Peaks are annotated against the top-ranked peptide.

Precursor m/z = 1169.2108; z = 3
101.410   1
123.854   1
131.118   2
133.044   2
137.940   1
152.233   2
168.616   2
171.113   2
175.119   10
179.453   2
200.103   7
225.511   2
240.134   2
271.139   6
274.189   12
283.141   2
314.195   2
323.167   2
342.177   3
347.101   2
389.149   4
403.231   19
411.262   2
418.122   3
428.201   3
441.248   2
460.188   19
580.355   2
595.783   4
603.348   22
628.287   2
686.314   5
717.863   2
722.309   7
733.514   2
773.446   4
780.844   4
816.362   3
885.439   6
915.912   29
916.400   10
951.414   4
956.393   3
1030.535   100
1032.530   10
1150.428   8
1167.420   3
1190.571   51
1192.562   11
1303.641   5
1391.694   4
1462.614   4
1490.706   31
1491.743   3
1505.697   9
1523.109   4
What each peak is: y1 175.119; y2 274.189; y3 403.231; y5 603.348; y7 773.446; y9 1030.535; y10 1190.571; y10++ 595.783; y11 1303.641; y13 1505.697; b3 389.149; b4 460.188; b6 628.287; b10 1150.428; int VA 171.113; int AQ 200.103; int APA 240.134; int AQA 271.139; int PAN 283.141; int AQAA 342.177; int C(cam)DA 347.101; int PTIV 411.262; int C(cam)PC(cam) 418.122; imm(C(cam)) 133.044
Leading candidate: LC(cam)DAPANC(cam)M(ox)TPTIVAQAAVDSLC(cam)PC(cam)GITVEVR (good, 90%)
Modifications: carbamidomethylation on C2, carbamidomethylation on C8, oxidation on M9, carbamidomethylation on C23 and carbamidomethylation on C25
Error: -2.1 ppm
Matched intensity: 64%
Backbone bonds with an ion: 13 of 31
Species: Drosophila melanogaster
Neutral mass: 3504.611 Da
Residues whose order the peaks leave open: L1-D3, P5-A6, N7-T10, P11-V19, D20-S21, P24-C25, G26-I27, T28-V29

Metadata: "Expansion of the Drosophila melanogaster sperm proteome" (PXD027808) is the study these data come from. organism=Drosophila melanogaster. Sample conditions: strain: w1118; material: sperm from seminal vesicles; time: 7 days old; medium: cornmeal medium. enzyme=trypsin. Spectra from Q Exactive.